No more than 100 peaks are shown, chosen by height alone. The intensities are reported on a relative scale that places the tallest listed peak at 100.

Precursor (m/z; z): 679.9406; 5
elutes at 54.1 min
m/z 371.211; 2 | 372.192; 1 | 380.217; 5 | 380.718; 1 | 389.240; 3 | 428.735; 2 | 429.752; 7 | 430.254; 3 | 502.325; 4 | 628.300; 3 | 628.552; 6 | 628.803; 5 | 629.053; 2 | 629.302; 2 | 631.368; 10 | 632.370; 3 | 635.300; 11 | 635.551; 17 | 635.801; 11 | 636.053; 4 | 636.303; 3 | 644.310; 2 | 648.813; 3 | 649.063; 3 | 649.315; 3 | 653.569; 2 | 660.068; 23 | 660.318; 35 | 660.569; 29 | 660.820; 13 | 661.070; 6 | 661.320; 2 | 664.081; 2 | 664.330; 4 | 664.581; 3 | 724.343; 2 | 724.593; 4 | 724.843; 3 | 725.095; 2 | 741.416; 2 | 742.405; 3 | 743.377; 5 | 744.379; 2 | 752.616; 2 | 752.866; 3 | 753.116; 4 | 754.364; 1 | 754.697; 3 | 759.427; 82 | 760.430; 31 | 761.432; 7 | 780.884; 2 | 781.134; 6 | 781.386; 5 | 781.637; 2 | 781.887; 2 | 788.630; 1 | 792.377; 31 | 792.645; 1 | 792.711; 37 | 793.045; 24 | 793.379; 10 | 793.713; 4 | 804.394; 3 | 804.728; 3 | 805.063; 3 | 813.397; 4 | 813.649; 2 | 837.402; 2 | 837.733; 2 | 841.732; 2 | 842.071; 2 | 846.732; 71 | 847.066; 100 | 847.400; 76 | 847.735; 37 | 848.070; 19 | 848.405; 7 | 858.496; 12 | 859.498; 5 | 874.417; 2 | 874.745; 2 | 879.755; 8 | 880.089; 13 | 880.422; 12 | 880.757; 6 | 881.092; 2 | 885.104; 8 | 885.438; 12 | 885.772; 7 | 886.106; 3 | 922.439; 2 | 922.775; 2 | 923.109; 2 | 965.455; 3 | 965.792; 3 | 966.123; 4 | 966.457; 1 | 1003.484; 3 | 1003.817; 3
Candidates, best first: unidentified

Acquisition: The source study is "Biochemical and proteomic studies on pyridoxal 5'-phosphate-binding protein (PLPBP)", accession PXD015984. Sample species: Homo sapiens. Sample details: treatment: DSSO cross-linking. Digested with trypsin. Instrument and fragmentation method: Orbitrap Fusion ETD, CID.